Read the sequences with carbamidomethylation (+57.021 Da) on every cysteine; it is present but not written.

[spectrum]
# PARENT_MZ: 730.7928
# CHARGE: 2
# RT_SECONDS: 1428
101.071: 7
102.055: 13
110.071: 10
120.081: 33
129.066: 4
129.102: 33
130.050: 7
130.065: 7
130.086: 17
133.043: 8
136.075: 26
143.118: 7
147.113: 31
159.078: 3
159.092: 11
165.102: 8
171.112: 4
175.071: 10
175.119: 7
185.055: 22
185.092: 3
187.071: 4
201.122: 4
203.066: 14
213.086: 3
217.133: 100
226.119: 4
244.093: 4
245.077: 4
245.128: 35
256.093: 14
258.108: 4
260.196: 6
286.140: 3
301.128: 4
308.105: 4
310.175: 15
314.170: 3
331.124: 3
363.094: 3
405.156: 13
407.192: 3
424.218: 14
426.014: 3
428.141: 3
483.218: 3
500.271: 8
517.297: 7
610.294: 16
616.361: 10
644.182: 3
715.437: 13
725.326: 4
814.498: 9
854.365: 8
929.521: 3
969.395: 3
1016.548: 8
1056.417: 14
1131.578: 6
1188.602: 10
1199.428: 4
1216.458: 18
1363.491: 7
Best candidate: PFCSDEDWNYK - confident, 99%
Monoisotopic mass: 1459.5714 Da | Cleavages seen: 9 of 10 | Observed mass: 1459.571 Da | Stretches of unproven order: P1-F2
What each peak is:
ion	m/z
imm. E	102.055
imm. F	120.081
y1-H2O	129.102
y1-NH3	130.086
imm. C(cam)	133.043
imm. Y	136.075
y1	147.113
imm. W	159.092
int. SD-CO	175.071
int. SD-H2O	185.055
int. SD	203.066
a2	217.133
int. DE	245.077
b2	245.128
int. WN	301.128
int. FC	308.105
y2	310.175
int. CSD	363.094
b3	405.156
y3-NH3	407.192
y3	424.218
y4	610.294
y5	725.326
y6	854.365
y7	969.395
y8	1056.417
y9-NH3	1199.428
y9	1216.458

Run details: This one is from Homo sapiens. Sample conditions: run type: fraction series; material: post-mortem brain tissue; clinical group: dementia; fraction: ERLIC fraction 18. The fragments were produced by HCD.